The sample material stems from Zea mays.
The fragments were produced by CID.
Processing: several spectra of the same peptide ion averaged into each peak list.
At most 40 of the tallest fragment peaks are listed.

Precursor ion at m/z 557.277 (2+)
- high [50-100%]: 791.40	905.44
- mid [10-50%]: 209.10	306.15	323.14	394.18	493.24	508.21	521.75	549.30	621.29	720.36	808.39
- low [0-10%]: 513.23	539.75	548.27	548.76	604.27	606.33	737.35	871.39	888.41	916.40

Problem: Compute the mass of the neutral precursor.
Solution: Evaluating 2 × (m/z − 1.00728) gives 1112.539 Da.

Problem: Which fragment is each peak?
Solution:
209.10	b2
306.15	y2
323.14	b3
394.18	b4
493.24	b5
508.21	y4
513.23	y9-NH3++
521.75	y9++
548.27	prec-H2O++
548.76	prec-NH3++
604.27	y5-NH3
606.33	b6
621.29	y5
720.36	y6
791.40	y7
808.39	b8
888.41	y8-NH3
905.44	y8

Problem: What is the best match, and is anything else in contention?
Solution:
- AHNAVISDMR (0.99)

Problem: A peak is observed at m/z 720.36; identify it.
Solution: Ion: y6. m/z: 720.36. Corresponds to the last 6 residues (VISDMR), charge 1+.

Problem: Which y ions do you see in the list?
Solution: y2, y4, y5, y6, y7, y8 and y9.

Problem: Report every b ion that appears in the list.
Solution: b2, b3, b4, b5, b6 and b8.